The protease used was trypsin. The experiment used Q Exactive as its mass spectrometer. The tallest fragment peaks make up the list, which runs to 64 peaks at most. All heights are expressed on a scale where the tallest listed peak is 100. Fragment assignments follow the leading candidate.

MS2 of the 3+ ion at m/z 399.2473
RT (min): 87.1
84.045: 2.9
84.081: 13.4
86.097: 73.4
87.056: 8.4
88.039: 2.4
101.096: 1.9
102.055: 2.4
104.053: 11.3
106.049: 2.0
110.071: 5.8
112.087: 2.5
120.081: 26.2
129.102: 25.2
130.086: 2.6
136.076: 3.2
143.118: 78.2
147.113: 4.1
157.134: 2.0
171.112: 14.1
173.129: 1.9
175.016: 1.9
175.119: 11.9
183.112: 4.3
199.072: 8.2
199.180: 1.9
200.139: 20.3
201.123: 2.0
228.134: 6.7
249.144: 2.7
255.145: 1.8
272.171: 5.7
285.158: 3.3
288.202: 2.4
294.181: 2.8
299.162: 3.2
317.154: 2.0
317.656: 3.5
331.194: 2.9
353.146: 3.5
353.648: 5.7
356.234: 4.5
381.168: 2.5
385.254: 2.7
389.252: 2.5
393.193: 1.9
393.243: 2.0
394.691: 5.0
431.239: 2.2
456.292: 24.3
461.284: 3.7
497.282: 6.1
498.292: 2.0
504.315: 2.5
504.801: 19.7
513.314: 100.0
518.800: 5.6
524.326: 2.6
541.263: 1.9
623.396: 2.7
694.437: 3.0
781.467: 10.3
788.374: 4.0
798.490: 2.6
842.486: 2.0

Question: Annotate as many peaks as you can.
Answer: 175.119 -> y1 +R | 272.171 -> y2 +P | 385.254 -> y3 +L | 356.234 -> y6++ +AVR | 798.490 -> y7 +S | 456.292 -> y8++ +I | 513.314 -> y9++ +N | 171.112 -> b2 +GL | 285.158 -> b3 +N | 255.145 -> y2-NH3 | 524.326 -> y4-NH3 | 623.396 -> y5-NH3 | 694.437 -> y6-NH3 | 781.467 -> y7-NH3 | 504.801 -> y9-NH3++ | 143.118 -> a2 | 393.243 -> precursor-H2O+++ | 173.129 -> internal-IS-CO | 183.112 -> internal-IS-H2O | 200.139 -> internal-LN-CO | 201.123 -> internal-IS | 228.134 -> internal-LN | 86.097 -> imm(L/I) | 87.056 -> imm(N) | 112.087 -> imm(R-NH3)

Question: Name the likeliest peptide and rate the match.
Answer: GLNISAVRLPR [secure, 99%]

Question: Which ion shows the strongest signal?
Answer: m/z 513.314 = y9++; the last 9 residues (NISAVRLPR), charge 2+.

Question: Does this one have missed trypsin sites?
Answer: Uncut after R8; total 1.